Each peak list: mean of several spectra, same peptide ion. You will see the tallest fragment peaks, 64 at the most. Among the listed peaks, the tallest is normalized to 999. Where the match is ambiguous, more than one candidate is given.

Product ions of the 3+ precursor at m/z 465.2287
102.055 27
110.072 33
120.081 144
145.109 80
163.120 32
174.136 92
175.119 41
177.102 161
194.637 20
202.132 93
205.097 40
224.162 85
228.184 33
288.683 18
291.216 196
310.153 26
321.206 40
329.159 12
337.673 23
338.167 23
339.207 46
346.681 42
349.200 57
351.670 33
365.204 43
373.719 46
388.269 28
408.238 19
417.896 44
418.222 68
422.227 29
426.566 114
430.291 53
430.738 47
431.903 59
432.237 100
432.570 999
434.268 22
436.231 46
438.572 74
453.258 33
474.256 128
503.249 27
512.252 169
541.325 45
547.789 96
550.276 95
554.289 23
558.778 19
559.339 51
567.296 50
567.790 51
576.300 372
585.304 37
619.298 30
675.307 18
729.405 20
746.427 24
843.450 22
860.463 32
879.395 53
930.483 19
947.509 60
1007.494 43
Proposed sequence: [+144.1021]-GFSNS[+79.9663]TERK[+144.1021] (prob. 0.98)
Monoisotopic mass: 1392.6642 Da
Bonds covered: 8 of 8
Organism: Mus musculus
Order taken from the database: none
Peak labels:
ion	m/z
E immonium	102.055
F immonium	120.081
whole tag	145.109
a1	174.136
b1	202.132
y2^2	224.162
y3^2	288.683
y1	291.216
a2	321.206
y4^2	339.207
b2	349.200
y5-H3PO4^2	373.719
a3	408.238
b3-H2O	418.222
y2-NH3	430.291
y6-H3PO4^2	430.738
p-H3PO4^3	432.570
b3	436.231
y7-H3PO4^2	474.256
b8-H3PO4^2	503.249
y8-H3PO4^2	547.789
b4	550.276
y3-NH3	559.339
b5-H3PO4	619.298
y5-H3PO4	746.427
y7-H3PO4	947.509

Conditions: Sample source (organism): Mus musculus. Fragmentation type: HCD.